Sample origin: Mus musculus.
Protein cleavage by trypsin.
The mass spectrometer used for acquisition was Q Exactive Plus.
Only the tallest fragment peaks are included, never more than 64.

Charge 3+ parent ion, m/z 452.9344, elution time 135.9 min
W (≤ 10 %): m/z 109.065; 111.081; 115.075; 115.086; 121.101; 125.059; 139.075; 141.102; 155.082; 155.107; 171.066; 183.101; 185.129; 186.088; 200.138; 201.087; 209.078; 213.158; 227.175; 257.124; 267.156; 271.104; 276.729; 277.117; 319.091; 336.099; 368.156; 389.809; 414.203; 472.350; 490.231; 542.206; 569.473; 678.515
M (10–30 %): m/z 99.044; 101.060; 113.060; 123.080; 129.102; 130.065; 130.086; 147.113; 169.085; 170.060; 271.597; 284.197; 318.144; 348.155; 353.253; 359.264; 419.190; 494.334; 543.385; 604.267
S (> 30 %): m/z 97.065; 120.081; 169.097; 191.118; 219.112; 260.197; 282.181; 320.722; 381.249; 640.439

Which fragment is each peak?
y1+ +K 147.113 | y2+ +L 260.197 | y3+ +V 359.264 | y4+ +L 472.350 | y5+ +A 543.385 | y6+ +P 640.439 | y6++ 320.722 | b2+ +AF 219.112 | b3+ +E 348.155 | b4+ +A 419.190 | b5+ +A 490.231 | b6+ +N 604.267 | y1-H2O+ 129.102 | y1-NH3+ 130.086 | a2+ 191.118 | int. PA-CO 141.102 | int. PA 169.097 | int. AL 185.129 | int. AN 186.088 | int. EA 201.087 | int. LV 213.158 | int. AAN 257.124 | int. FE 277.117 | int. LPA 282.181 | int. ALV 284.197 | int. PALV 381.249 | int. PALVL 494.334 | imm(F) 120.081

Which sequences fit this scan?
AFEAANLPALVLK
Confidence in the match: confident